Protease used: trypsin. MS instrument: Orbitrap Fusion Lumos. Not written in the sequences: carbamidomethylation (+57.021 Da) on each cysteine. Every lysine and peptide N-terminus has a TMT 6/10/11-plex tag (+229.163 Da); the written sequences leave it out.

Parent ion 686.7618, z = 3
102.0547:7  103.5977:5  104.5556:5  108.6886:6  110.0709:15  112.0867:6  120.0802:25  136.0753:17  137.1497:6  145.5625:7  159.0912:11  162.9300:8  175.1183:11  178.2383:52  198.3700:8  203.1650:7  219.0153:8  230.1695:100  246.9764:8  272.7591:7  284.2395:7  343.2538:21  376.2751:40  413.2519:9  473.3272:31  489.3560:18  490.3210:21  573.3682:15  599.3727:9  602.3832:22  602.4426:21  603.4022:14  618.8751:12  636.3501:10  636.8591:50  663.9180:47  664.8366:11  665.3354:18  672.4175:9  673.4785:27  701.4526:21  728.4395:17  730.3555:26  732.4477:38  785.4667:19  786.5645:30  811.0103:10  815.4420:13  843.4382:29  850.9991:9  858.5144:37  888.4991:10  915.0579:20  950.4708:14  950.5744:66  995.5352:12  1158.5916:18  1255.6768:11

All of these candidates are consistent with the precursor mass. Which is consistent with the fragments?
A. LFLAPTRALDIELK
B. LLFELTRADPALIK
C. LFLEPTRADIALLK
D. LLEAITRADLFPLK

Candidate C. Matched b and y ion counts: 8 for A, 11 for B, 14 for C and 5 for D.

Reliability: 0.99
Peak annotations: imm(E) at 102.0547, imm(R-NH3) at 112.0867, imm(F) at 120.0802, tag ion at 230.1695, b1 at 343.2538, y1 at 376.2751, y2 at 489.3560, b2 at 490.3210, y3 at 602.4426, b3 at 603.4022, b9++ at 636.8591, y10++ at 663.9180, y4 at 673.4785, y11++ at 728.4395, b4 at 732.4477, b12++ at 785.4667, y5 at 786.5645, y13++ at 858.5144, b9-NH3 at 1255.6768